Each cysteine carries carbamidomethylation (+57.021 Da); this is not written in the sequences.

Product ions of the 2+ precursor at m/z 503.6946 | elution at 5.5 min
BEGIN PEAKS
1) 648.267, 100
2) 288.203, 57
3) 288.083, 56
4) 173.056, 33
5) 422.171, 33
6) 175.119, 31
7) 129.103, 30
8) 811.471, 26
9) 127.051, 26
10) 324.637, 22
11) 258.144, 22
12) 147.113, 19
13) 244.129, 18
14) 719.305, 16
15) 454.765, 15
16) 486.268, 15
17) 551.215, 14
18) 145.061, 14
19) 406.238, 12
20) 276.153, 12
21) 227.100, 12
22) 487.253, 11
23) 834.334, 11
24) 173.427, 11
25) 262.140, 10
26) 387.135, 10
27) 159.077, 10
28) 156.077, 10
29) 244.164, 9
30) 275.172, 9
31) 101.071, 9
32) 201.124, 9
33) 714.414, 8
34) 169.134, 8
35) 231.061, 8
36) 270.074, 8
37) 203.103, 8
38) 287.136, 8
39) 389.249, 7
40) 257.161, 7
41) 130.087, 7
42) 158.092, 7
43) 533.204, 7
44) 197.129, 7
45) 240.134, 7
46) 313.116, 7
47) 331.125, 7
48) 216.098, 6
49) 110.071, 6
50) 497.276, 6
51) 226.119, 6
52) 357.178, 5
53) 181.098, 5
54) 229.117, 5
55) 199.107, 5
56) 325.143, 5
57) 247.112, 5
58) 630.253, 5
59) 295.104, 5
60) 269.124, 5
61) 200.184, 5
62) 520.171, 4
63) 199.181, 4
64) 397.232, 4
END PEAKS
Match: GDDAPECDK, very strong, 99%
Chemical formula: C38H59N11O19S
Calculated monoisotopic mass: 1005.3709 Da
Bond coverage: 7 of 8
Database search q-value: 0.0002
Stretches of unproven order: G1-D2
Interpreted peaks:
129.103: y(1)-H2O
130.087: y(1)-NH3
145.061: a(2)
147.113: y(1)
173.056: b(2)
231.061: int DD
244.129: y(2)-H2O
262.140: y(2)
270.074: b(3)-H2O
288.083: b(3)
324.637: y(5)++
387.135: int PEC
422.171: y(3)
533.204: y(4)-H2O
551.215: y(4)
630.253: y(5)-H2O
648.267: y(5)
719.305: y(6)
834.334: y(7)

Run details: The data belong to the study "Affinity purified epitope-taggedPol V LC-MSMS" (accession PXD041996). Sample organism: Arabidopsis thaliana. Digestion: trypsin. How were the spectra acquired? On Q Exactive, using HCD.